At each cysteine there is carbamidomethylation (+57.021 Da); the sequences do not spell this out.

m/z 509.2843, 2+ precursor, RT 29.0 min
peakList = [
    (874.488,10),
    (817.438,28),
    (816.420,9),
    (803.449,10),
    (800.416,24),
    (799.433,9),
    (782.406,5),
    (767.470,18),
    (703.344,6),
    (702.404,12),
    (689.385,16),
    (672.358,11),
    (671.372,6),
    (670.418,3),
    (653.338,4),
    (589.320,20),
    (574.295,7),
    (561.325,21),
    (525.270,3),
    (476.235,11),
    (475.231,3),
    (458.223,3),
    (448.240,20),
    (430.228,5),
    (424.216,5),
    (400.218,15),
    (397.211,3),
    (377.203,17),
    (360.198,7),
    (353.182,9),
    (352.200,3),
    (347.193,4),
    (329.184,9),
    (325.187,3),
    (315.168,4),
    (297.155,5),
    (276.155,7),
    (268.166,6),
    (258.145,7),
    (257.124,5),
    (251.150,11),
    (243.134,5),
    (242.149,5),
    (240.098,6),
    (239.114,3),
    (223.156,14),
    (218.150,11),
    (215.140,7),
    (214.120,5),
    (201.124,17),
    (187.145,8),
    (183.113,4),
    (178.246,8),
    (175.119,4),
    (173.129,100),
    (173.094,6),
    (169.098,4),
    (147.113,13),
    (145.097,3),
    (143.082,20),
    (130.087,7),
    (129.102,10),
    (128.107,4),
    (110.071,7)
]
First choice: SLQQLATEK (confidence 0.99)
Precursor mass error: +3.8 ppm | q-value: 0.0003 | Residues whose order the peaks leave open: S1-L2
What each peak is: a2 = 173.129, y7 = 817.438, y7-NH3 = 800.416, y5 = 561.325, y4 = 448.240, y3 = 377.203, b2 = 201.124, y6 = 689.385, y7-H2O^2+ = 400.218, y1 = 147.113, y6-NH3 = 672.358, y1-H2O = 129.102, y7-H2O = 799.433, b3 = 329.184, y2-H2O = 258.145, y1-NH3 = 130.087, y2 = 276.155, y6-H2O = 671.372, int AT = 173.094, int QQ = 257.124, y4-H2O = 430.228, int LQ = 242.149, b2-H2O = 183.113, int AT-CO = 145.097

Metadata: Origin (species): Moorella thermoacetica ATCC 39073. The sample: strain: ATCC 39073. Proteolytic enzyme: trypsin. Measured on Orbitrap Fusion Lumos (HCD).